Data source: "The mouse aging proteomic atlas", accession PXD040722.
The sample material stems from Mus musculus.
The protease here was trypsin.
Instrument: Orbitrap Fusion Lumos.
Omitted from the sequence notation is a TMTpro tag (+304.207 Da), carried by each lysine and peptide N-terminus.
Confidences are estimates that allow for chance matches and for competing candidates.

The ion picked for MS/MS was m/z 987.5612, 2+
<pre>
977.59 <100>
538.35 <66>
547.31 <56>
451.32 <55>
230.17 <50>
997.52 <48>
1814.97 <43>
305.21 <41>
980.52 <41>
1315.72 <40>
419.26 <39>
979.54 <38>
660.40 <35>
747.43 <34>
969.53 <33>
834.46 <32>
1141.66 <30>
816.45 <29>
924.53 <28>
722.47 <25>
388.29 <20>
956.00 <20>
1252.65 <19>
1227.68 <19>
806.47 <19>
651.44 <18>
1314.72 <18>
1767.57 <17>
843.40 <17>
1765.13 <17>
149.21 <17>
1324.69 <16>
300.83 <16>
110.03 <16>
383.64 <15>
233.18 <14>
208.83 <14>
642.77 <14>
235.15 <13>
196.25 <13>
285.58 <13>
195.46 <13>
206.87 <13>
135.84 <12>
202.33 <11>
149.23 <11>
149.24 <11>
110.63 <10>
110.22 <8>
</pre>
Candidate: NQLSSYPSAALSK
Assignment confidence: confident, 99%
Formula: C75[13C]14H146N18[15N]4O27; Monoisotopic mass: 1973.1079 Da; Mass error: -0.0 ppm; Intensity explained: 53%; Backbone bonds with an ion: 10 of 12; Residues the ladder does not order: P7-A9
Assignments:
<pre>
977.59 <100> <y7>
538.35 <66> <y2>
547.31 <56> <b2>
451.32 <55> <y1>
230.17 <50> <?>
997.52 <48> <b6>
1814.97 <43> <?>
305.21 <41> <whole tag>
980.52 <41> <?>
1315.72 <40> <?>
419.26 <39> <b1>
979.54 <38> <?>
660.40 <35> <b3>
747.43 <34> <b4>
969.53 <33> <a6>
834.46 <32> <b5>
1141.66 <30> <?>
816.45 <29> <b5-H2O>
924.53 <28> <?>
722.47 <25> <y4>
388.29 <20> <?>
956.00 <20> <?>
1252.65 <19> <b9>
1227.68 <19> <y9>
806.47 <19> <a5>
651.44 <18> <y3>
1314.72 <18> <y10>
1767.57 <17> <?>
843.40 <17> <?>
1765.13 <17> <?>
149.21 <17> <?>
1324.69 <16> <?>
300.83 <16> <?>
110.03 <16> <?>
383.64 <15> <?>
233.18 <14> <?>
208.83 <14> <?>
642.77 <14> <?>
235.15 <13> <?>
196.25 <13> <?>
285.58 <13> <?>
195.46 <13> <?>
206.87 <13> <?>
135.84 <12> <?>
202.33 <11> <?>
149.23 <11> <?>
149.24 <11> <?>
110.63 <10> <?>
110.22 <8> <?>
</pre>